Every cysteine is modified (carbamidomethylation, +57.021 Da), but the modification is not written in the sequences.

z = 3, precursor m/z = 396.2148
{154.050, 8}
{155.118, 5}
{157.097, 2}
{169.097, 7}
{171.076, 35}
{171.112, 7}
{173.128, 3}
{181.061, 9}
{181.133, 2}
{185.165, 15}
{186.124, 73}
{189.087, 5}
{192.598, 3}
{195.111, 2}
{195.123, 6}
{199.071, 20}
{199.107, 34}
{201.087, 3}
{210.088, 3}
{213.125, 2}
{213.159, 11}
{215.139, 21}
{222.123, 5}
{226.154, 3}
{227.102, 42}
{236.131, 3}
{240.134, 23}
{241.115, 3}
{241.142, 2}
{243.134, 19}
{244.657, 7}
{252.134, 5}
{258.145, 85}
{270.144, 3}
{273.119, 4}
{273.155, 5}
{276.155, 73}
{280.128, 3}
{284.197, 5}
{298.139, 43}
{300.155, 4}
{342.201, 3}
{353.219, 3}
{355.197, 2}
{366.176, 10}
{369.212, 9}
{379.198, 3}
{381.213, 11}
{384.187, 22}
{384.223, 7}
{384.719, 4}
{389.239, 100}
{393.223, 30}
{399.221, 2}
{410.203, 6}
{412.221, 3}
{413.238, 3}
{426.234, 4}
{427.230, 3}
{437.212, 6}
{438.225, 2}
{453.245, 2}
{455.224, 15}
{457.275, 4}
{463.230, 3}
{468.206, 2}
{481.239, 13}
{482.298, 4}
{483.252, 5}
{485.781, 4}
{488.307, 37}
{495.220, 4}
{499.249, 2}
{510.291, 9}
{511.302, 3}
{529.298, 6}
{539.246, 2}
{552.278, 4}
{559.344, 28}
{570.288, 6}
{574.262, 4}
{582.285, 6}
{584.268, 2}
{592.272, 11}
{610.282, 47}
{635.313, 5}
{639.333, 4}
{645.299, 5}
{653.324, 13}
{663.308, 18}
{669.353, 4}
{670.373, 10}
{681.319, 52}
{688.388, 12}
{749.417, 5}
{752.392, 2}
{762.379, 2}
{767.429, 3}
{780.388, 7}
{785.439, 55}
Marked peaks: 276.155 [y2] | 389.239 [y3] | 195.123 [y3++] | 488.307 [y4] | 244.657 [y4++] | 559.344 [y5] | 688.388 [y6] | 785.439 [y7] | 393.223 [y7++] | 457.275 [y8++] | 485.781 [y9++] | 529.298 [y10++] | 499.249 [b5] | 258.145 [y2-H2O] | 670.373 [y6-H2O] | 767.429 [y7-H2O] | 384.223 [y7-H2O++] | 199.071 [b2-H2O] | 384.187 [b4-H2O] | 192.598 [b4-H2O++] | 481.239 [b5-H2O] | 610.282 [b6-H2O] | 681.319 [b7-H2O] | 780.388 [b8-H2O] | 189.087 [a2] | 171.112 [internal AV] | 185.165 [internal VI-CO] | 186.124 [internal GK] | 199.107 [internal PE-CO] | 201.087 [internal EA] | 213.159 [internal VI] | 215.139 [internal IE-CO] | 226.154 [internal KP] | 227.102 [internal PE] | 243.134 [internal IE] | 273.155 [internal SGK] | 280.128 [internal PEA-H2O] | 284.197 [internal AVI] | 298.139 [internal PEA] | 300.155 [internal EAV] | 342.201 [internal VIE] | 355.197 [internal KPE] | 412.221 [internal GKPE] | 413.238 [internal EAVI] | 426.234 [internal KPEA] | 510.291 [internal PEAVI] | 639.333 [internal PEAVIE]
Sequences that fit:
  ESGKPEAVIEK 99%
Modified residues: none
Formula: C51H87N13O19
Monoisotopic mass: 1185.6241 Da
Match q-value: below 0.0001
From protein: Elongation factor Ts (tsf, Q5LRZ5)
Neutral mass: 1185.623 Da
Residues whose order the peaks leave open: E10-K11

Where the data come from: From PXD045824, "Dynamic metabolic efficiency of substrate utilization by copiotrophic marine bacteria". The study covers Alteromonas macleodii and Ruegeria pomeroyi DSS-3. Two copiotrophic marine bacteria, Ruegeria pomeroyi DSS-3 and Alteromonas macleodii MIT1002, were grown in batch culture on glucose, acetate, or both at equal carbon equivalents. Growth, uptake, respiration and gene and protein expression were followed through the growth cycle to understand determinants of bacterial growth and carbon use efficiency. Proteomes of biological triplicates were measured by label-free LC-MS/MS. Sample details: strain: DSS-3; material: cells; medium: acetate. Proteolysis: trypsin. The mass spectrometer was Orbitrap Fusion.